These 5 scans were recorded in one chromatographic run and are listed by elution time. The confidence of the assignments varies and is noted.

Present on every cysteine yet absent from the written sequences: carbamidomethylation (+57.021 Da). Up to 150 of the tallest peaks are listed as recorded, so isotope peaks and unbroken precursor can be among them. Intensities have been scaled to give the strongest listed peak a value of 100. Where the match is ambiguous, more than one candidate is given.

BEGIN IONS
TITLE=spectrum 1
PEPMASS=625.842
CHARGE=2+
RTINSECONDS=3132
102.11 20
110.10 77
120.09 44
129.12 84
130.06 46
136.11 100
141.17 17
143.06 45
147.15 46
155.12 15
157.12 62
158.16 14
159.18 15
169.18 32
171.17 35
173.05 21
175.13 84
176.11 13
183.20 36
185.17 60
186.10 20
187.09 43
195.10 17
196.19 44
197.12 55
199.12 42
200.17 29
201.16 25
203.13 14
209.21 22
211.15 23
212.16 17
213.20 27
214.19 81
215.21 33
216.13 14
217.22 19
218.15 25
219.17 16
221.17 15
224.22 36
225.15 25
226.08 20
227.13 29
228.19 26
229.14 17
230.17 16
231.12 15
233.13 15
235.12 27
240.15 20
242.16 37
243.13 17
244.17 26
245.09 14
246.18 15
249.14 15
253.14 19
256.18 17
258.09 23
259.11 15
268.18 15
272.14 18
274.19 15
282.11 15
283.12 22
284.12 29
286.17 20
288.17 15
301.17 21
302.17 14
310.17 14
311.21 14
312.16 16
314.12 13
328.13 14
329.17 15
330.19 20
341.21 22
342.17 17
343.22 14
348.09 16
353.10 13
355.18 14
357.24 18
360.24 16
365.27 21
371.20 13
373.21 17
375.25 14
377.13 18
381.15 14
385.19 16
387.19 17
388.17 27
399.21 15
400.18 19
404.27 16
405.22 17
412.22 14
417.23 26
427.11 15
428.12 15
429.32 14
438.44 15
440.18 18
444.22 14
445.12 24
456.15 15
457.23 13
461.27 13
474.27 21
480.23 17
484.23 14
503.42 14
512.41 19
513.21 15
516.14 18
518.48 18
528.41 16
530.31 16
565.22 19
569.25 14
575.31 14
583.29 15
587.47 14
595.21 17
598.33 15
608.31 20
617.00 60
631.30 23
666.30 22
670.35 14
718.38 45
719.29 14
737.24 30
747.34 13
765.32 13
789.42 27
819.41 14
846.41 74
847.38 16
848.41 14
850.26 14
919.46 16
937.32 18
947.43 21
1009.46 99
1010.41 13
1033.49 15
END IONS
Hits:
- QLYGASTIVE(me)R (fairly confident)
Assignments:
- 136.11: immonium Y
- 157.12: y1-H2O
- 175.13: y1
- 214.19: a2
- 242.16: b2
- 301.17: y2-NH3
- 377.13: a3
- 387.19: b3-H2O
- 388.17: b3-NH3
- 399.21: y3-H2O
- 400.18: y3-NH3
- 405.22: b3
- 417.23: y3
- 444.22: b4-H2O
- 530.31: y4
- 617.00: parent-H2O++
- 631.30: y5
- 718.38: y6
- 719.29: y6 M+1
- 789.42: y7
- 846.41: y8
- 847.38: y8 M+1
- 1009.46: y9
- 1010.41: y9 M+1

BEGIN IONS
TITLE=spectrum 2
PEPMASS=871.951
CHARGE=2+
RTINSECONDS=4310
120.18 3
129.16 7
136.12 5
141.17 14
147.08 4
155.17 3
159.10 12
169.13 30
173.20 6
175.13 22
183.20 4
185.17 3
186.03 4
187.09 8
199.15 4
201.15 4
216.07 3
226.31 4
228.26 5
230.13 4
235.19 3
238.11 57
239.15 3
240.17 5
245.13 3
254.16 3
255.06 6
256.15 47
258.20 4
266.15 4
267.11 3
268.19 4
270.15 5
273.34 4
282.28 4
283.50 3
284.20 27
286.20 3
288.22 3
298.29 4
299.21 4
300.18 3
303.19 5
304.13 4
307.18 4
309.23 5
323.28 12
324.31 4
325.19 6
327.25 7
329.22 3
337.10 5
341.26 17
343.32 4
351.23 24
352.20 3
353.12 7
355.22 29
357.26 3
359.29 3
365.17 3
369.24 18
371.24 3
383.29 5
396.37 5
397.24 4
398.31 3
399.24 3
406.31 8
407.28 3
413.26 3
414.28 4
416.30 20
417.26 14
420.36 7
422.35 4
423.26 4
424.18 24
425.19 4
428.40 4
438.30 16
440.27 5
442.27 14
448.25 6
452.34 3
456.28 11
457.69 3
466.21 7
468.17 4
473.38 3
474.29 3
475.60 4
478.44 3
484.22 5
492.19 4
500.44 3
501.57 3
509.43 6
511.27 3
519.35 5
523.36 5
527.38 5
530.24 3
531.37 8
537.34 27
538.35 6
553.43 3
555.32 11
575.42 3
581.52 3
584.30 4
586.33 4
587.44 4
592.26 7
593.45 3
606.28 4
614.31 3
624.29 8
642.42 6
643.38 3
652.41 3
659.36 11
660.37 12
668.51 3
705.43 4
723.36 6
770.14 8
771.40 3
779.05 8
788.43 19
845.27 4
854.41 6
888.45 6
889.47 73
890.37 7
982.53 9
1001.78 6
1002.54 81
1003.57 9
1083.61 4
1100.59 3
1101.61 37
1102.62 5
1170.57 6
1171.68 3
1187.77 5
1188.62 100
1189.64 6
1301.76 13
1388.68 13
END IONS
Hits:
- DAPASISVITQ(deam)QDLQR (tentative)
- DAPASISVITQQ(deam)DLQR (tentative)
- DAPASISVITQQDLQ(deam)R (doubtful)
The site of the modification is ambiguous.
Assignments, assuming the first:
- 159.10: a2
- 169.13: b2-H2O
- 175.13: y1
- 187.09: b2
- 256.15: a3
- 266.15: b3-H2O
- 284.20: b3
- 286.20: y2-NH3
- 303.19: y2
- 327.25: a4
- 337.10: b4-H2O
- 355.22: b4
- 399.24: y3-NH3
- 414.28: a5
- 416.30: y3
- 424.18: b5-H2O
- 425.19: b5-H2O M+1
- 442.27: b5
- 527.38: a6
- 531.37: y4
- 537.34: b6-H2O
- 538.35: b6-H2O M+1
- 555.32: b6
- 614.31: a7
- 624.29: b7-H2O
- 659.36: y5
- 723.36: b8-H2O
- 771.40: y6-NH3
- 788.43: y6
- 854.41: b9
- 889.47: y7
- 890.37: y7 M+1
- 1002.54: y8
- 1003.57: y8 M+1
- 1083.61: y9-H2O
- 1101.61: y9
- 1102.62: y9 M+1
- 1188.62: y10
- 1189.64: y10 M+1
- 1301.76: y11
- 1388.68: y12

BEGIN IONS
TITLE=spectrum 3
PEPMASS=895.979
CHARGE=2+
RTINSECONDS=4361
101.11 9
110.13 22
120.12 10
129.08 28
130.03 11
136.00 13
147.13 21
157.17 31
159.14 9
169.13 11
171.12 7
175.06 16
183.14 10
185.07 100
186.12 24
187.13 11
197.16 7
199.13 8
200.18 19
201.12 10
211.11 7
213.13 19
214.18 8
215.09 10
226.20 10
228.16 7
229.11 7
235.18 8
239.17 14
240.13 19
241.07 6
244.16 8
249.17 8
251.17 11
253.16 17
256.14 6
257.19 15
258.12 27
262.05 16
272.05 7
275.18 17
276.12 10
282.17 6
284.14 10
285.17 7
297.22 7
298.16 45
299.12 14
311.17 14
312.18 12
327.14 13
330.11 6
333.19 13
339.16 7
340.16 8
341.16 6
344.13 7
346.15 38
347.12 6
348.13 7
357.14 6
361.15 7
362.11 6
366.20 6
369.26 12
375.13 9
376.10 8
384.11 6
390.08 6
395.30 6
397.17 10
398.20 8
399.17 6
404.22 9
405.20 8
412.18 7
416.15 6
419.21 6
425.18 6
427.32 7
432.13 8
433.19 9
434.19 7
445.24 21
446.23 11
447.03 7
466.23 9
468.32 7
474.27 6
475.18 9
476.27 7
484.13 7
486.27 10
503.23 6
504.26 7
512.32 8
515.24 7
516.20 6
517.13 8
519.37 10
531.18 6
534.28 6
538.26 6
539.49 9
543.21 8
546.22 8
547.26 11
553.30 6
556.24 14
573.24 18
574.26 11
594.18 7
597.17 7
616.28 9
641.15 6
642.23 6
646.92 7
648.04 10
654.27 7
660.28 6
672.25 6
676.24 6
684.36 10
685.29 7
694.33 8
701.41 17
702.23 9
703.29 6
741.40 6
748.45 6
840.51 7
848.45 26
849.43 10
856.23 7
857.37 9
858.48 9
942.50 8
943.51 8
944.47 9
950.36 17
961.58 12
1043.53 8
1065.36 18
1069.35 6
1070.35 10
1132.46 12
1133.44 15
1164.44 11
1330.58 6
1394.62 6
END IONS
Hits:
- IAIVN(deam)M(ox)GNLFQQVAQK (leaning)
- IAIVNM(ox)GN(deam)LFQQVAQK (doubtful)
The site of the modification is ambiguous.
Assignments, assuming the first:
- 120.12: immonium F
- 129.08: y1-H2O
- 147.13: y1
- 157.17: a2
- 185.07: b2
- 257.19: y2-H2O
- 258.12: y2-NH3
- 275.18: y2
- 298.16: b3
- 346.15: y3
- 369.26: a4
- 397.17: b4
- 427.32: y4-H2O
- 445.24: y4
- 512.32: b5
- 538.26: y9++
- 556.24: y5-NH3
- 573.24: y5
- 642.23: b6-NH3
- 684.36: y6-NH3
- 701.41: y6
- 702.23: y6 M+1
- 848.45: y7
- 849.43: y7 M+1
- 944.47: y8-NH3
- 961.58: y8
- 1132.46: y10
- 1394.62: y12

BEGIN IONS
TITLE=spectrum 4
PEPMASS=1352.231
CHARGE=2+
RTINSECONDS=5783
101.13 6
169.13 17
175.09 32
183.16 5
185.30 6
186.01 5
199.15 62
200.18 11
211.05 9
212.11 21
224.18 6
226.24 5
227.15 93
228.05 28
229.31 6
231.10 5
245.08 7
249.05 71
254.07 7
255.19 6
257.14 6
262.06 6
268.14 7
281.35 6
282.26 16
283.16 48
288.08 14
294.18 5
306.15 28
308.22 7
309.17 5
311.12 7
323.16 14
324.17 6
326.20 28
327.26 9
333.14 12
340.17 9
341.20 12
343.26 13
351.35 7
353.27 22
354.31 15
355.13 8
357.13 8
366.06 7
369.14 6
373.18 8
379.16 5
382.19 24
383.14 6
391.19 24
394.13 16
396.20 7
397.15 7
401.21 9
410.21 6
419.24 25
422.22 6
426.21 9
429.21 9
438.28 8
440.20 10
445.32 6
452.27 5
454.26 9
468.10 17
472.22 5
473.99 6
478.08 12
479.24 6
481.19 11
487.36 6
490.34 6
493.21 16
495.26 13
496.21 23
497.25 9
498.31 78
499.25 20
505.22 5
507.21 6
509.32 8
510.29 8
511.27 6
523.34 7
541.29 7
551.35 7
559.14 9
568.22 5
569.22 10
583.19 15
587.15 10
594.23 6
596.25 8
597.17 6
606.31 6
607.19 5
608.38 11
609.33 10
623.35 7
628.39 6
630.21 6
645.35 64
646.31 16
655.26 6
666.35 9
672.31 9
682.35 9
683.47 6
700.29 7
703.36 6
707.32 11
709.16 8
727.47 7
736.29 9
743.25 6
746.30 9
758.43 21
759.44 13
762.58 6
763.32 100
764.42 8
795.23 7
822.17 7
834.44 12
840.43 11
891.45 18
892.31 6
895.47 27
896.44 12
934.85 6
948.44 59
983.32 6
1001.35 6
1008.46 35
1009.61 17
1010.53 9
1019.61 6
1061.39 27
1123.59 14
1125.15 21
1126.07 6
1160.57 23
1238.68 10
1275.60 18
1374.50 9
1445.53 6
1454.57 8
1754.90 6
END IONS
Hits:
- LIVQPNAVNGELSEDDIHLFPLLR isolated at M+1 (fairly confident)
Assignments:
- 175.09: y1
- 199.15: a2
- 227.15: b2
- 288.08: y2
- 308.22: b3-H2O
- 326.20: b3
- 401.21: y3
- 426.21: a4
- 454.26: b4
- 481.19: y4-NH3
- 498.31: y4
- 499.25: y4 M+1
- 523.34: a5
- 551.35: b5
- 628.39: y5-NH3
- 645.35: y5
- 646.31: y5 M+1
- 736.29: b7
- 758.43: y6
- 759.44: y6 M+1
- 895.47: y7
- 896.44: y7 M+1
- 1008.46: y8
- 1009.61: y8 M+1
- 1019.61: y18++
- 1123.59: y9
- 1125.15: y20++
- 1238.68: y10

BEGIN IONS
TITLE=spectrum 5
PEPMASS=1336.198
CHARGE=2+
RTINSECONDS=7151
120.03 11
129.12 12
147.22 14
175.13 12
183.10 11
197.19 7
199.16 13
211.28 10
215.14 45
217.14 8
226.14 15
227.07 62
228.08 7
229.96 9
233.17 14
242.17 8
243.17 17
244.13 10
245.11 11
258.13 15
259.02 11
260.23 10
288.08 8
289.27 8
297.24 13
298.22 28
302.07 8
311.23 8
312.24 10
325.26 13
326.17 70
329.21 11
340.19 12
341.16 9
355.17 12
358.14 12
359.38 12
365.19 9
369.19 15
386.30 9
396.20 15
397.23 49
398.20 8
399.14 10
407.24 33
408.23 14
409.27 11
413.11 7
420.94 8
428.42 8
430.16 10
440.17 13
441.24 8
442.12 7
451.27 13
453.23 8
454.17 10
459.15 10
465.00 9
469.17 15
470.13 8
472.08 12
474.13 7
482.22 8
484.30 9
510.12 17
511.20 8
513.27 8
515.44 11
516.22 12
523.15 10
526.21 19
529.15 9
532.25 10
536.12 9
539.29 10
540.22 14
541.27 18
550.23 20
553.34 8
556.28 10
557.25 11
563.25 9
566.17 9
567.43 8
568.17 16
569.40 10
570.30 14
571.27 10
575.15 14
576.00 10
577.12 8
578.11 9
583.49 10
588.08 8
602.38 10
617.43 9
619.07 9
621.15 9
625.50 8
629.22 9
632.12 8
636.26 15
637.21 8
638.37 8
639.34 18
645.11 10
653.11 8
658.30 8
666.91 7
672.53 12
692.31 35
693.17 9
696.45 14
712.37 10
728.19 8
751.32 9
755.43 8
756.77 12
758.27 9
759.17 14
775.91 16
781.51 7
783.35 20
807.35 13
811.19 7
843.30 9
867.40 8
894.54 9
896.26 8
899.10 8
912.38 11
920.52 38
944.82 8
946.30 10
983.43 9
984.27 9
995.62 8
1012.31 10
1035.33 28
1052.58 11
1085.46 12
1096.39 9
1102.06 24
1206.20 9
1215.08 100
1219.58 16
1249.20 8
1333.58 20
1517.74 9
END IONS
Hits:
- EIPQ(deam)VAGSLEEALNALDLDREFLK (confident)
Assignments:
- 120.03: immonium F
- 129.12: y1-H2O
- 147.22: y1
- 215.14: a2
- 242.17: y2-H2O
- 243.17: b2
- 312.24: a3
- 340.19: b3
- 407.24: y3
- 451.27: b4-H2O
- 469.17: b4
- 536.12: y4
- 540.22: a5
- 550.23: b5-H2O
- 568.17: b5
- 621.15: b6-H2O
- 639.34: b6
- 692.31: y5
- 693.17: y5 M+1
- 696.45: b7
- 755.43: a8
- 783.35: b8
- 807.35: y6
- 896.26: b9
- 920.52: y7
- 1035.33: y8
- 1215.08: y22++
- 1219.58: y10
- 1333.58: y11
- 1517.74: y13

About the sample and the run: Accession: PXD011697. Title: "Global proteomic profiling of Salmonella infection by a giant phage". Organism(s): Salmonella phage SPN3US. The study asks whether mass spectrometry can characterise the proteome of the giant Salmonella phage SPN3US during liquid infection of Salmonella Typhimurium. Cultures were infected with phage or mock-infected with buffer and sampled at several time points after infection. Whole-cell proteins were separated by SDS-PAGE and each lane was cut into slices for LC-MS/MS. Digestion of the proteins employed trypsin. The experiment used Orbitrap Fusion Lumos as its mass spectrometer. Fragment tolerance: 0.5 m/z.